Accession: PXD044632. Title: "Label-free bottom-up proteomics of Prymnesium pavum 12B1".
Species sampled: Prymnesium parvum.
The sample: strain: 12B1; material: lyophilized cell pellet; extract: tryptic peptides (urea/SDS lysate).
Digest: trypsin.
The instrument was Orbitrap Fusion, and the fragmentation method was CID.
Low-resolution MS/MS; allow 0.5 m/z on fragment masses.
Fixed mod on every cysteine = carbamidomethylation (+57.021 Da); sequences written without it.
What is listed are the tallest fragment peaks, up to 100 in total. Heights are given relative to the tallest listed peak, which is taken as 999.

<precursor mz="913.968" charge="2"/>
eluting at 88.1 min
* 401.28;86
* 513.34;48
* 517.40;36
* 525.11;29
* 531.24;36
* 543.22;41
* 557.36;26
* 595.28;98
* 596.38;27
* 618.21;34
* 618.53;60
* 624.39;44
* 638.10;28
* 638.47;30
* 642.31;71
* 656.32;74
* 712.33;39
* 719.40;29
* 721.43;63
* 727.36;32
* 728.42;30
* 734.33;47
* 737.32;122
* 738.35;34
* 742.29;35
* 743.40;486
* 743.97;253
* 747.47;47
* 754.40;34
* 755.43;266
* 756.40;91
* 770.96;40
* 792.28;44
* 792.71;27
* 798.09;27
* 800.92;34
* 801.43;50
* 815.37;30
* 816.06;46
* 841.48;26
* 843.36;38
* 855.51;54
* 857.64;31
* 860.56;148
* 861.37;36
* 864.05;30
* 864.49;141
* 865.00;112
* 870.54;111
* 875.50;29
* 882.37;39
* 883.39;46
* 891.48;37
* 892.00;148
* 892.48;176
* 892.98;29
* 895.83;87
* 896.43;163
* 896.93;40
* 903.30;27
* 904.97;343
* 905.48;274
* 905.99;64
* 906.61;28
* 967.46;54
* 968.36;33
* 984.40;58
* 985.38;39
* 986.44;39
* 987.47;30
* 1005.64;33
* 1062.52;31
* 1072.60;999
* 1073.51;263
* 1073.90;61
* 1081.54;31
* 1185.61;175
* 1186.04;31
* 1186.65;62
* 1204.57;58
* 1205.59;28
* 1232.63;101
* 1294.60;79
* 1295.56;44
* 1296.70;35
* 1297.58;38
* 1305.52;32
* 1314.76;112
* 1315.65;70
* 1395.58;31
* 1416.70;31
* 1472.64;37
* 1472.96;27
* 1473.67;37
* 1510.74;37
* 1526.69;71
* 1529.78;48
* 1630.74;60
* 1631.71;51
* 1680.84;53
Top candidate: VPTGGTELPDLETAEGLK
Probability correct: 0.99
Formula: C79H131N19O30; Calculated mass: 1825.9309 Da; Explained intensity: 43%; Bond coverage: 11 of 17; Protein match: t-SNARE coiled-coil homology domain-containing protein (AB1Y20_005592, A0AB34J6P4); Protein positions: 162-179; Taxon: Prymnesium parvum; Observed mass: 1825.921 Da; Order not fixed by the main ion series: P2-T3, G4-T6, P9-D10, A14-E15, G16-L17
Ions assigned:
mz,ion
513.34,b6
517.40,y5
618.53,y6
624.39,b7-H2O
642.31,b7
727.36,a8
737.32,b8-H2O
738.35,b8-H2O M+1
747.47,y7
755.43,b8
756.40,b8 M+1
860.56,y8
861.37,y8 M+1
864.49,y17 2+
904.97,parent-H2O 2+
967.46,b10
968.36,b10 M+1
1062.52,b11-H2O
1072.60,y10
1073.51,y10 M+1
1185.61,y11
1314.76,y12
1315.65,y12 M+1
1510.74,b15
1529.78,y15
1680.84,b17